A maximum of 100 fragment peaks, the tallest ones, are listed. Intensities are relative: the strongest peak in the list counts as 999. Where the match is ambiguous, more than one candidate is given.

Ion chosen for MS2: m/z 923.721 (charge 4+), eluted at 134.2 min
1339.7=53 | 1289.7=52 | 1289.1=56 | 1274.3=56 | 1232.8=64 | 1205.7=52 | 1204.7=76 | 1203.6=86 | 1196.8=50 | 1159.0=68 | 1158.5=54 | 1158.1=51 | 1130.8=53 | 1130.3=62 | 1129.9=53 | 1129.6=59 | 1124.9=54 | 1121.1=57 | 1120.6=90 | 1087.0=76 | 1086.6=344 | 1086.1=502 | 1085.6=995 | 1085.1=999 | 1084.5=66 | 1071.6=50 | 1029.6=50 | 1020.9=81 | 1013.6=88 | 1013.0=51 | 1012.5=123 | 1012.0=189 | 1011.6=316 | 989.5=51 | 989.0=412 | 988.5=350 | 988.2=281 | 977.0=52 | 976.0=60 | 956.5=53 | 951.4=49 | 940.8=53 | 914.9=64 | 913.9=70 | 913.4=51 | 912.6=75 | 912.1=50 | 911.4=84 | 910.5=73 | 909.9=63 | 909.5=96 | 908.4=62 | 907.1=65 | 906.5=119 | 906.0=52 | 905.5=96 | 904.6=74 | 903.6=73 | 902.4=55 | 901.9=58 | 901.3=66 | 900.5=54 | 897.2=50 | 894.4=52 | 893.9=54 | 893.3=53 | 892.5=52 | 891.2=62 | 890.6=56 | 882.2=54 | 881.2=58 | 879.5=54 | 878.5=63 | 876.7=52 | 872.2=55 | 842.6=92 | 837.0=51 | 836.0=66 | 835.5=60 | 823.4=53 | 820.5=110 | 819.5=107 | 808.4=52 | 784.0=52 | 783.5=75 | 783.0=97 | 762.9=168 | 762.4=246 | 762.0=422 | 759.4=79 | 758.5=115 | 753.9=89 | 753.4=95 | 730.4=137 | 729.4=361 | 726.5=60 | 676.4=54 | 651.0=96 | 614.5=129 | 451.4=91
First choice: [iTRAQ8plex]-FSK[iTRAQ8plex]EEIDQM[Oxidation]FAAFPPDVTGNLDYK[iTRAQ8plex] via the M+1 peak [leaning, 70%]; [iTRAQ8plex]-FSK[iTRAQ8plex]EEIDQ[Deamidated]M[Oxidation]FAAFPPDVTGNLDYK[iTRAQ8plex] [doubtful, 10%]; something else [doubtful, 20%]
Fragment matches for the leading candidate: 451.4: y1, 614.5: y2, 729.4: y3, 842.6: y4, 956.5: y5, 762.0: y11++, 906.5: y14++, 1011.6: b12++, 1085.1: b13++, 730.4: y3 isotope

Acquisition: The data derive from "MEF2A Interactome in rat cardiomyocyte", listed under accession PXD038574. Organism: Rattus norvegicus. Sample details: strain: Sprague Dawley; material: primary neonatal cardiomyocytes; treatment: anti-Flag immunoprecipitation; medium: DMEM/F12 with 10% fetal bovine serum; mixed conditions: 3 Flag-MEF2A transfected and 3 non-transfected control IPs. Cleaved with trypsin. Instrument and fragmentation method: Orbitrap Fusion, CID. Low-resolution MS/MS; allow 0.5 m/z on fragment masses.